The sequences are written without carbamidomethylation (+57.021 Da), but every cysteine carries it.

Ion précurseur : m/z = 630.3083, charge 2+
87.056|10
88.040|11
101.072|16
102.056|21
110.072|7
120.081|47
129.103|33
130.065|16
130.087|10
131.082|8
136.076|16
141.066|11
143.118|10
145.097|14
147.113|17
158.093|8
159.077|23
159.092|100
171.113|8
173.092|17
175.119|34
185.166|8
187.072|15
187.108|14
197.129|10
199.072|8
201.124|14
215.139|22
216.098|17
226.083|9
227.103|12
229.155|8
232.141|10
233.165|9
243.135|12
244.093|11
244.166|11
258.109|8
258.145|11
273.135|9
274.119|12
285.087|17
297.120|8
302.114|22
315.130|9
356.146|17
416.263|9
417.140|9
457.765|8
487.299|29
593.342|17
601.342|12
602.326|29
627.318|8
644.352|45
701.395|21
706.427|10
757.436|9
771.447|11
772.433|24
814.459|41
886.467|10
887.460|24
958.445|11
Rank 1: ADWDAVN[Deamidated]AAIGR
Conf.: toss-up
Other possibilities: ADWDAVN[Deamidated]AALGR (toss-up)
Observed mass: 1258.602 Da
Peak identities under the best match: 88.04 = immonium D, 158.09 = y1-NH3, 159.08 = a2, 159.09 = immonium W, 175.12 = y1, 187.07 = b2, 232.14 = y2, 258.11 = internal N[Deamidated]AA, 416.26 = y4, 417.14 = internal DWD, 487.30 = y5, 602.33 = y6, 701.40 = y7, 772.43 = y8, 887.46 = y9

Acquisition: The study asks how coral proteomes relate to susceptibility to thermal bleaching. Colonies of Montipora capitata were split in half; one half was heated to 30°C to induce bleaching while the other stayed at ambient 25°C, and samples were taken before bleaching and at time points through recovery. Conditions of this sample: organism: Montipora capitata; material: coral tissue and skeletal matrix. Protein digestion was performed with trypsin. Note that the data were acquired on Q Exactive with HCD fragmentation.